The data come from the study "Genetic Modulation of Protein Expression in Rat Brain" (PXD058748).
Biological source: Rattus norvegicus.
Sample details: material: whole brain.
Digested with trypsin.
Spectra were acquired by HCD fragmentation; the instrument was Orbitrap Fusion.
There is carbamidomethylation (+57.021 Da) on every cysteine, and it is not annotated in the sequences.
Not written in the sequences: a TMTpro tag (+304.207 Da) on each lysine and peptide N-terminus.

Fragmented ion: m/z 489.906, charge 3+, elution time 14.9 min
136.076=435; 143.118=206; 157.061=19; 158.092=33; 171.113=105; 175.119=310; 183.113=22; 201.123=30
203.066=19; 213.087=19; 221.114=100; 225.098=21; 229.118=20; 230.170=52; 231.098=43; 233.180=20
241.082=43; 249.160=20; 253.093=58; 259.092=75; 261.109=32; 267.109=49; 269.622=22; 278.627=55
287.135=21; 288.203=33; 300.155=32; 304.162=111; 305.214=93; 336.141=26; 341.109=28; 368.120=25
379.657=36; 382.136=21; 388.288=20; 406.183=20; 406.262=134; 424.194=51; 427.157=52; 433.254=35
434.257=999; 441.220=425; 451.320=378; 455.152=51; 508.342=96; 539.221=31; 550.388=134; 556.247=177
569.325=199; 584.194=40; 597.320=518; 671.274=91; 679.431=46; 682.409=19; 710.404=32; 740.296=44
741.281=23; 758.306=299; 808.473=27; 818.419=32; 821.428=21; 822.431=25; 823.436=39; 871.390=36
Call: EYISDDHER
Probability correct: 99%
Runners-up: none
Mods: only the fixed ones
Elemental formula: C56[13C]7H95N15[15N]2O23
Explained intensity: 73%
Cleavages seen: 8 of 8
Annotated peaks: 136.076 immonium Y; 158.092 y1-NH3; 175.119 y1; 183.113 internal IS-H2O; 201.123 internal IS; 203.066 internal SD; 221.114 y3++; 225.098 internal DH-CO; 253.093 internal DH; 267.109 internal HE; 269.622 y4-H2O++; 278.627 y4++; 287.135 y2-NH3; 304.162 y2; 305.214 cleaved tag; 336.141 y5++; 368.120 internal DDH; 379.657 y6++; 382.136 internal DHE; 406.262 a1; 424.194 y3-NH3; 434.257 b1; 441.220 y3; 455.152 internal SDDH; 539.221 y4-NH3; 556.247 y4; 569.325 a2; 597.320 b2; 671.274 y5; 682.409 a3; 710.404 b3; 740.296 y6-H2O; 741.281 y6-NH3; 758.306 y6; 871.390 y7